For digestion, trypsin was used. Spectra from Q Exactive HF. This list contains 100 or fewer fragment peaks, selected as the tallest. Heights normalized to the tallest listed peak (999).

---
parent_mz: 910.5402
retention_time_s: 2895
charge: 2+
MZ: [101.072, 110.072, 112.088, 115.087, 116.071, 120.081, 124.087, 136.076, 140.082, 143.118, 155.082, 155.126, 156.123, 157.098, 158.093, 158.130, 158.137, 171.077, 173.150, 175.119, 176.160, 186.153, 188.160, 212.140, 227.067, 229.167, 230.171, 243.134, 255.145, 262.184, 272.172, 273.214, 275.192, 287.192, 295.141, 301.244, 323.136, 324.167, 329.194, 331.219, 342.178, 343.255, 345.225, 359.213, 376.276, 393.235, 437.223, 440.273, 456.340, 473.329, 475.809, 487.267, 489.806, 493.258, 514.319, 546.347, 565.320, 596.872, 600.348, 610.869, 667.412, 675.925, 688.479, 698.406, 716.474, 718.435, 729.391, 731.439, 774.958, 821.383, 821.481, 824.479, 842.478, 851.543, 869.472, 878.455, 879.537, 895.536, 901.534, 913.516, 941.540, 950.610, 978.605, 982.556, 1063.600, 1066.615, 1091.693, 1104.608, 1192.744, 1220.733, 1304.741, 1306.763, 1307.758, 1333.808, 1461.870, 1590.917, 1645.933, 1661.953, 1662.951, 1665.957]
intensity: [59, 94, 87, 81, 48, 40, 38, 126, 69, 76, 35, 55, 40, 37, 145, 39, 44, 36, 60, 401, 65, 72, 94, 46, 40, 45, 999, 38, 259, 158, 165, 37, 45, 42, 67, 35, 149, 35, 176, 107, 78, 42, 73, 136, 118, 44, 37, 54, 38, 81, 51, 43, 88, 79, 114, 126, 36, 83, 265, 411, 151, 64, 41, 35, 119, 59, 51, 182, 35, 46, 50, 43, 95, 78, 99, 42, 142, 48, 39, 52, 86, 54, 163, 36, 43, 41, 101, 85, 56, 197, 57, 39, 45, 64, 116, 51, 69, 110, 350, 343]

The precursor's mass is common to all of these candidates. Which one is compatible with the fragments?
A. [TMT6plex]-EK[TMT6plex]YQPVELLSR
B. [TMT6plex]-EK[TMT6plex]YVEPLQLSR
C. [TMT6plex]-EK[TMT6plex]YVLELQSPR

[TMT6plex]-EK[TMT6plex]YVLELQSPR, choice C. Matched b and y fragment ions: 9 for A, 11 for B and 21 for C.

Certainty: firm, 99%
Fragment matches: 230.171 (cleaved tag), 610.869 (b6(2+)), 175.119 (y1), 600.348 (y5), 255.145 (y2-17), 1220.733 (b6), 731.439 (b8(2+)), 272.172 (y2), 978.605 (b4), 667.412 (b7(2+)), 158.093 (y1-17), 879.537 (b3), 359.213 (b1), 136.076 (imm. Y), 546.347 (b5(2+)), 716.474 (b2), 1461.870 (b8), 331.219 (a1), 1091.693 (b5), 842.478 (y7), 112.088 (imm. R-17), 941.540 (y8), 1104.608 (y9), 851.543 (a3), 342.178 (y3-17), 1333.808 (b7), 101.072 (imm. Q), 1192.744 (a6), 950.610 (a4), 729.391 (y6), 487.267 (y4), 688.479 (a2), 901.534 (prec-18(2+)), 243.134 (internal-LE), 774.958 (b9(2+))